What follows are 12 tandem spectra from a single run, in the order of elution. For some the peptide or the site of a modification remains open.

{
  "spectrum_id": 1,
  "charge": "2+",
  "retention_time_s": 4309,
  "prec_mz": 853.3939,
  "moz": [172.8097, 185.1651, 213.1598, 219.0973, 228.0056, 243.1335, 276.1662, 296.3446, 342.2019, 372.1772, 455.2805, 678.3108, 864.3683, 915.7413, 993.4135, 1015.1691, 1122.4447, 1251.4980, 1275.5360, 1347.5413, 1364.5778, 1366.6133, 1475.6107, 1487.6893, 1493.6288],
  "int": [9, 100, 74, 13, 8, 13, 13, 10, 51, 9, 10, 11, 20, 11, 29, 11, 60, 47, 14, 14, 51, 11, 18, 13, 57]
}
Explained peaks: y2 = 219.0973, y6 = 678.3108, y7 = 864.3683, y8 = 993.4135, y9 = 1122.4447, y10 = 1251.4980, y11 = 1364.5778, y12 = 1493.6288, b2 = 213.1598, b3 = 342.2019, b4 = 455.2805, b12 = 1487.6893, y11-NH3 = 1347.5413, y12-H2O = 1475.6107, a2 = 185.1651, IE internal = 243.1335, ELE internal = 372.1772
Top candidate: VIELEEEE[+57.0215]RTSDAE (about even, 55%); alternatively VIELEEEERTSD[+57.0215]AE (less likely, 15%)

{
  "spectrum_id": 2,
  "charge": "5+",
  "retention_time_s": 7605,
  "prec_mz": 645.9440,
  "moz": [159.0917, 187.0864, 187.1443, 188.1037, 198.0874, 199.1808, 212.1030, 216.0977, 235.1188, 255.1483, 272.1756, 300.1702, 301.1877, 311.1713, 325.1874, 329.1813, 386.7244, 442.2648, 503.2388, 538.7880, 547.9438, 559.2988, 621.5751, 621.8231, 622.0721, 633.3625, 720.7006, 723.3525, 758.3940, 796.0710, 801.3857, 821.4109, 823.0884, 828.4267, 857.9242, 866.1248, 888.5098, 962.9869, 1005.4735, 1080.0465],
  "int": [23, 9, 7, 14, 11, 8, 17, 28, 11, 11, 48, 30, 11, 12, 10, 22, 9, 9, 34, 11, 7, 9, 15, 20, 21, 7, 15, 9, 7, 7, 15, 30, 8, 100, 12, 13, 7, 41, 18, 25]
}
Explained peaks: y6 2+ = 386.7244, y12 2+ = 723.3525, y14 2+ = 821.4109, y14 3+ = 547.9438, y17 2+ = 962.9869, y19 2+ = 1080.0465, y21 3+ = 796.0710, y22 3+ = 828.4267, y23 3+ = 866.1248, b2 = 216.0977, b3 = 329.1813, b4 = 442.2648, b2-H2O = 198.0874, b3-H2O = 311.1713, a2 = 188.1037, a3 = 301.1877, PN internal = 212.1030, PH internal = 235.1188, LW-CO internal = 272.1756, LW internal = 300.1702, IPN internal = 325.1874, PNLPH internal = 559.2988, Imm-W = 159.0917
Top candidate: NTLLWIPNLPHPSVPVGEDEKDNVEVRR via the M+2 peak (highly likely, 90%)
Elemental formula: C143H227N41O44; Calculated mass: 3222.6786 Da; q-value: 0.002

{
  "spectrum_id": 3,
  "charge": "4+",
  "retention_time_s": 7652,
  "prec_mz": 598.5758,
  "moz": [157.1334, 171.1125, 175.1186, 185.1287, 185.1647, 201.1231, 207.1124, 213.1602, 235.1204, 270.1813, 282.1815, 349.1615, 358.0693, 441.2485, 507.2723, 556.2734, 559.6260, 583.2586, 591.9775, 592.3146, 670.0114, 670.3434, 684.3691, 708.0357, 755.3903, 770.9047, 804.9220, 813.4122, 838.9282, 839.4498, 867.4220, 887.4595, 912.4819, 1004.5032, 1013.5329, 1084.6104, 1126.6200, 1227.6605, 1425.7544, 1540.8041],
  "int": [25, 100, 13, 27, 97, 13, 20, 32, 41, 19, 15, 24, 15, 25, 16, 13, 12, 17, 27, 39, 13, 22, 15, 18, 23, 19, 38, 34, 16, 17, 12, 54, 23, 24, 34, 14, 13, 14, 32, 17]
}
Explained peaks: y3 = 441.2485, y4 = 556.2734, y5 = 684.3691, y6 = 813.4122, y7 = 912.4819, y8 = 1013.5329, y8 2+ = 507.2723, y9 = 1126.6200, y10 = 1227.6605, y12 = 1425.7544, y14 2+ = 838.9282, y14 3+ = 559.6260, y15 2+ = 887.4595, y15 3+ = 591.9775, y17 2+ = 1004.5032, y17 3+ = 670.0114, b2 = 171.1125, b3 = 270.1813, VI-CO internal = 185.1647, IS internal = 201.1231, VI internal = 213.1602, PH internal = 235.1204, PHN internal = 349.1615, y15 3+ isotope = 592.3146, y17 3+ isotope = 670.3434
Top candidate: AVVISFPHNPTTITVEKDFFK via the M+1 peak (almost certain, 99%)
Elemental formula: C113H172N26O31; Calculated mass: 2389.2682 Da; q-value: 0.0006

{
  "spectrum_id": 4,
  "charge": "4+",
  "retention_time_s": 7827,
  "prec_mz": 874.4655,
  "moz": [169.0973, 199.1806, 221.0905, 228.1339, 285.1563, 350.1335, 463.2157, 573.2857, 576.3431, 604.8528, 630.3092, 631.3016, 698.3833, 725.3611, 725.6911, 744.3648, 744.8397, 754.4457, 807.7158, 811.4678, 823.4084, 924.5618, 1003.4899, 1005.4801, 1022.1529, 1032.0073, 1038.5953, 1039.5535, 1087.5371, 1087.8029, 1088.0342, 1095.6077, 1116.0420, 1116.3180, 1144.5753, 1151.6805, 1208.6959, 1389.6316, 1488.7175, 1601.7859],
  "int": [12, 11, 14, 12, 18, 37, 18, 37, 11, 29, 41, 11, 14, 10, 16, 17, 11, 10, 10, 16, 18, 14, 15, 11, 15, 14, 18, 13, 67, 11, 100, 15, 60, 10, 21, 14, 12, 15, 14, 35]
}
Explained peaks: none
Top candidate: unknown

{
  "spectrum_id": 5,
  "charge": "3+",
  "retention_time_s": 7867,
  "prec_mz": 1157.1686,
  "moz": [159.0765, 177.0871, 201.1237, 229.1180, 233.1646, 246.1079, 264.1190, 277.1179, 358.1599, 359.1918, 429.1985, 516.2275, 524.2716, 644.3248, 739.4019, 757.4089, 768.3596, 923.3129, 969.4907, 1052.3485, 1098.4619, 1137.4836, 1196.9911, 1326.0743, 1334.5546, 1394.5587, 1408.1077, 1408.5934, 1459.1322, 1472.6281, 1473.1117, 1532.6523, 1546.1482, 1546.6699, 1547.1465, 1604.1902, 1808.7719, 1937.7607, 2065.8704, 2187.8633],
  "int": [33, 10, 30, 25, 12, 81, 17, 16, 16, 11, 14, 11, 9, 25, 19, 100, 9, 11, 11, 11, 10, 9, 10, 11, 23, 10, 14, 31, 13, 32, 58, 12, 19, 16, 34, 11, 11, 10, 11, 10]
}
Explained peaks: y2 = 177.0871, y3 = 264.1190, y5 = 524.2716, b2 = 229.1180, b3 = 358.1599, b4 = 429.1985, b5 = 516.2275, b6 = 644.3248, b7 = 757.4089, b9 = 969.4907, b15 = 1808.7719, b17 = 2065.8704, b22 2+ = 1334.5546, b23 2+ = 1408.1077, b24 2+ = 1472.6281, b25 2+ = 1546.1482, y2-H2O = 159.0765, y3-H2O = 246.1079, y4-H2O = 359.1918, y26-H2O 2+ = 1546.6699, y26-NH3 2+ = 1547.1465, b7-H2O = 739.4019, b13-H2O = 1532.6523, b20-H2O 2+ = 1196.9911, a2 = 201.1237, EF internal = 277.1179
Top candidate: VEEASKIPDC[+57.0215]YEEEEEQEESKEFEFLSGT via the M+2 peak (almost certain, 99%)
Elemental formula: C148H219N33O61S; Calculated mass: 3466.4770 Da; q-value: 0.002

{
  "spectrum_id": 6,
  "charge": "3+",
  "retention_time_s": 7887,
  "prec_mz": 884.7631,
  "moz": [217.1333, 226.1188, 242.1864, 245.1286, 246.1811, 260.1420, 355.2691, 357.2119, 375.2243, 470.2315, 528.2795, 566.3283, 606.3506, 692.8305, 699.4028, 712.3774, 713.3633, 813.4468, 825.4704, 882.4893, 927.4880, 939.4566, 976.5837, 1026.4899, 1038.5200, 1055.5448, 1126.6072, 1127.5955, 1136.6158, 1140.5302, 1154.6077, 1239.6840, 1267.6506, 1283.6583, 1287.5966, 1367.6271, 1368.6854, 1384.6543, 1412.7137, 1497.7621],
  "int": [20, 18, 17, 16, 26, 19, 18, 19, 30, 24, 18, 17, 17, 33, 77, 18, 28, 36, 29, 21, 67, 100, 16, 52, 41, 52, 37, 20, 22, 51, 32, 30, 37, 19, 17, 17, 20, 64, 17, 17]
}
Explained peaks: y4 = 528.2795, y6 = 713.3633, y8 = 939.4566, y8 2+ = 470.2315, y9 = 1026.4899, y10 = 1140.5302, y11 = 1287.5966, y12 = 1384.6543, y12 2+ = 692.8305, b2 = 242.1864, b3 = 355.2691, b9 = 976.5837, b10 = 1136.6158, b11 = 1267.6506, y12-NH3 = 1367.6271, PF-CO internal = 217.1333, PQ internal = 226.1188, PF internal = 245.1286
Top candidate: IKLPDPQLAC[+57.0215]MPFNSPEGQAYFK via the M+1 peak (highly likely, 90%)
Elemental formula: C121H183N29O34S2; Calculated mass: 2650.2924 Da; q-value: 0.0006

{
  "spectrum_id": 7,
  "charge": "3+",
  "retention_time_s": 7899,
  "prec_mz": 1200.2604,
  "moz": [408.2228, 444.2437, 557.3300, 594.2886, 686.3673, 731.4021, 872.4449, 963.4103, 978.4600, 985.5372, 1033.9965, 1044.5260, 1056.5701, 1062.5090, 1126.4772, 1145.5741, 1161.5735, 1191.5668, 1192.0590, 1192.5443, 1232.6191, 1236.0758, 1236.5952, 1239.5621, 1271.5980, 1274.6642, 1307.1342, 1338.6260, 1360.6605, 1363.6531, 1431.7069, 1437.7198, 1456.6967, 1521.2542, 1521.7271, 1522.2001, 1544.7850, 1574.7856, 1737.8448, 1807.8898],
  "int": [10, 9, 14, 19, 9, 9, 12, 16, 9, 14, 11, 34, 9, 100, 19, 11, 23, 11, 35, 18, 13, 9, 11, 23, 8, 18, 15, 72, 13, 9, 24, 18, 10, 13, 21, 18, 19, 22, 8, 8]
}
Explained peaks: y6 = 731.4021, y9 = 1044.5260, y10 = 1145.5741, y11 = 1232.6191, y12 = 1360.6605, y13 = 1431.7069, y14 = 1544.7850, y21 2+ = 1236.0758, y22 2+ = 1271.5980, y23 2+ = 1307.1342, y24 2+ = 1363.6531, y25 2+ = 1456.6967, b4 = 444.2437, b5 = 557.3300, b6 = 686.3673, b7 = 872.4449, b8 = 985.5372, b9 = 1056.5701
Top candidate: VTDKIEWLAAYEEENYVIAQSTPTDEEGRLK via the M+1 peak (highly likely, 90%)
Elemental formula: C159H245N39O56; Calculated mass: 3596.7522 Da; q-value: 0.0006

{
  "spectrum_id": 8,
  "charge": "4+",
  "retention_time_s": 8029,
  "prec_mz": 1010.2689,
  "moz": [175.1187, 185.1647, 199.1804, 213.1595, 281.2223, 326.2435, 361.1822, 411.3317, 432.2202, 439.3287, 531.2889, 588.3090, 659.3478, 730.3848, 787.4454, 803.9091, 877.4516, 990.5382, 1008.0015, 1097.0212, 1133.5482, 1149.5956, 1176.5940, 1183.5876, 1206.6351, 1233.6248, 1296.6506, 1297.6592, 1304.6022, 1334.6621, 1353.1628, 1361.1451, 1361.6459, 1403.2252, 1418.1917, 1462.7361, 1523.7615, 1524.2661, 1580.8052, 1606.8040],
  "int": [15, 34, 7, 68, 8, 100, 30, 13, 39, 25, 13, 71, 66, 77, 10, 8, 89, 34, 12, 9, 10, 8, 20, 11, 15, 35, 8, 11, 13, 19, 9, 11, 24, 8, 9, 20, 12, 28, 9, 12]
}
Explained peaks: y1 = 175.1187, y3 = 361.1822, y4 = 432.2202, y5 = 531.2889, y6 = 588.3090, y7 = 659.3478, y8 = 730.3848, y9 = 877.4516, y10 = 990.5382, y12 = 1176.5940, y13 = 1233.6248, y14 = 1334.6621, y16 = 1462.7361, b2 = 213.1595, b3 = 326.2435, b4 = 439.3287, b21 2+ = 1149.5956, b29 2+ = 1523.7615, a2 = 185.1647, a4 = 411.3317, b29 2+ isotope = 1524.2661
Top candidate: IVIIPDGVKETDKNVIMGNTC[+57.0215]LYGATGGELFAAGVAGER via the M+2 peak (more likely than not, 70%); alternatively IVIIPDGVKETDKN[+0.9840]VIMGNTC[+57.0215]LYGATGGELFAAGVAGER via the M+1 peak (less likely, 10%); alternatively IVIIPDGVKETDKNVIMGN[+0.9840]TC[+57.0215]LYGATGGELFAAGVAGER via the M+1 peak (less likely, 10%)

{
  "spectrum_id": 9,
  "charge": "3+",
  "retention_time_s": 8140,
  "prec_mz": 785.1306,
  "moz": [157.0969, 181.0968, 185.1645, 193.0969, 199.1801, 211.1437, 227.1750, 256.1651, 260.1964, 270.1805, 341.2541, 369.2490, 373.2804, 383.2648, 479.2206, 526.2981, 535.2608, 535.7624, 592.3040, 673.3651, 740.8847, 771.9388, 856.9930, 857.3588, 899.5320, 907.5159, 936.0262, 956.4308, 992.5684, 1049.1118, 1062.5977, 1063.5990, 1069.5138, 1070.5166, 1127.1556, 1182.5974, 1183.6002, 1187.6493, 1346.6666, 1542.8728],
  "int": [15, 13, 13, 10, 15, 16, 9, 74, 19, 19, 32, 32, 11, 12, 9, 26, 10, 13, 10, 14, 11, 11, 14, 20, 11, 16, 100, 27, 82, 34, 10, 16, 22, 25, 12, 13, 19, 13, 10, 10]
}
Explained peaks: y2 = 260.1964, y3 = 373.2804, y10 = 1187.6493, y14 = 1542.8728, y14 2+ = 771.9388, y16 2+ = 856.9930, y17 2+ = 907.5159, y18 2+ = 936.0262, y19 2+ = 992.5684, y20 2+ = 1049.1118, y22 2+ = 1127.1556, b2 = 157.0969, b3 = 256.1651, b4 = 369.2490, a4 = 341.2541, II-CO internal = 199.1801, II internal = 227.1750, GVI internal = 270.1805, GVII internal = 383.2648
Top candidate: VGVIIGTGIGGLKDIEDQTLILK via the M+1 peak (almost certain, 99%)
Elemental formula: C106H186N26O33; Calculated mass: 2351.3676 Da; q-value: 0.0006

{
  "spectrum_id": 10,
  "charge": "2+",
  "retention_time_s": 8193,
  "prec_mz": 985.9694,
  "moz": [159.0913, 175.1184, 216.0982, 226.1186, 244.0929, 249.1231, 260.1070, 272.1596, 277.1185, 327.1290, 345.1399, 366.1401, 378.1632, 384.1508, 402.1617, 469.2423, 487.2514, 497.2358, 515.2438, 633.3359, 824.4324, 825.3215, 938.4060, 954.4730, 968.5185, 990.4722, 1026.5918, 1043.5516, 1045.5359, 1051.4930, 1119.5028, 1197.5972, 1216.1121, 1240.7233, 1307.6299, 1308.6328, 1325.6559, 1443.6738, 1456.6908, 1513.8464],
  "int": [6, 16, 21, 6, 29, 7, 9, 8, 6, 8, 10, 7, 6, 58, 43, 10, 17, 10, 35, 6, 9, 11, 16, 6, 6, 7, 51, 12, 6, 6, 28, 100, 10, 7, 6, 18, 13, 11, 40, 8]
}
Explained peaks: y6 = 824.4324, y9 = 1197.5972, y10 = 1325.6559, y11 = 1456.6908, b2 = 244.0929, b3 = 345.1399, b4 = 402.1617, b5 = 515.2438, y10-NH3 = 1308.6328, b3-H2O = 327.1290, b4-H2O = 384.1508, b5-H2O = 497.2358, a2 = 216.0982, a5 = 487.2514, QP internal = 226.1186, FE-CO internal = 249.1231, MQ internal = 260.1070, TGI internal = 272.1596, FE internal = 277.1185, PFEC[+57.0215]YQ internal = 825.3215
Top candidate: [+57.0215]-DATGIMQPFEC[+57.0215]YQIIK (less likely, 25%); alternatively D[+57.0215]ATGIMQPFEC[+57.0215]YQIIK (less likely, 15%)

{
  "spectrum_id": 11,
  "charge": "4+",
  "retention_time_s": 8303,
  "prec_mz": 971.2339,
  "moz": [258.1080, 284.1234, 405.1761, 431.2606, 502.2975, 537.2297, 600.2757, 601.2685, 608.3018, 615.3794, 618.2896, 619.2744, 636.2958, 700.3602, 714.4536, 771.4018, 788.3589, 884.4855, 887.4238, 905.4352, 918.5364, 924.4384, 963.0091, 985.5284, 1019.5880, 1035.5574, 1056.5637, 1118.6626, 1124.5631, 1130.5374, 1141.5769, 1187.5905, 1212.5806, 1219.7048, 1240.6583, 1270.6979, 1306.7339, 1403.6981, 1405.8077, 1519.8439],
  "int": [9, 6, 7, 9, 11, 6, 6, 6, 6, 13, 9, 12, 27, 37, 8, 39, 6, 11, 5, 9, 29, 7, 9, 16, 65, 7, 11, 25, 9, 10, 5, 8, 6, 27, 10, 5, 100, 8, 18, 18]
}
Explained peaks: y6 = 700.3602, y7 = 771.4018, y8 = 884.4855, y9 = 985.5284, y10 = 1056.5637, b11 = 1141.5769, b12 = 1240.6583, b13 = 1403.6981, b22 2+ = 1130.5374, b11-NH3 = 1124.5631, PAD internal = 284.1234
Top candidate: IKGGQELQGTEVYC[+57.0215]PADPSSAAYFAALATLAPEGEIR via the M+1 peak (highly likely, 90%)
Elemental formula: C171H266N44O57S; Calculated mass: 3879.8989 Da; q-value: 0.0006

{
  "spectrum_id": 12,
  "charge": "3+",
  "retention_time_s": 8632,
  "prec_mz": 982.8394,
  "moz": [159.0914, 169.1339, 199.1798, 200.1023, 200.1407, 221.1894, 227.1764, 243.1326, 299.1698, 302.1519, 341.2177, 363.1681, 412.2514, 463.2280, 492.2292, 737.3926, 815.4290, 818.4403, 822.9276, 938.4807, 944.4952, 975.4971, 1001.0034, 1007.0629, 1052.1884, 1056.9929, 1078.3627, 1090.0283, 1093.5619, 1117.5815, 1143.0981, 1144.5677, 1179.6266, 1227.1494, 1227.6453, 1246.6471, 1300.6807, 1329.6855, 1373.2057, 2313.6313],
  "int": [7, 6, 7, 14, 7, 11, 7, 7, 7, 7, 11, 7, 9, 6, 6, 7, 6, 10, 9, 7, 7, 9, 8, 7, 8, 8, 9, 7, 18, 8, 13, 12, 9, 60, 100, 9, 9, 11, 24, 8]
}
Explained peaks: y10 = 1329.6855, y13 2+ = 822.9276, y18 2+ = 1093.5619, y19 2+ = 1143.0981, y21 2+ = 1227.1494, y22 2+ = 1300.6807, b2 = 200.1023, GFP internal = 302.1519, Imm-W = 159.0914, y21 2+ isotope = 1227.6453
Top candidate: AQSGFPAVGEILEPFARPWIVEGWMR via the M+3 peak (highly likely, 90%)
Elemental formula: C138H203N35O35S; Calculated mass: 2942.4902 Da; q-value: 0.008

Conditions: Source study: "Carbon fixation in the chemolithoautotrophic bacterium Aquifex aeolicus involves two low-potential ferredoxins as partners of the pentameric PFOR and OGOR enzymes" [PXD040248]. The sample was taken from Aquifex aeolicus. The sample: strain: VF5; material: cells; medium: SME mineral medium with H2/CO2 and thiosulfate; time: late exponential phase; extract: soluble fraction. Enzymatic digestion was performed using trypsin. Fragmentation: HCD; instrument: Q Exactive.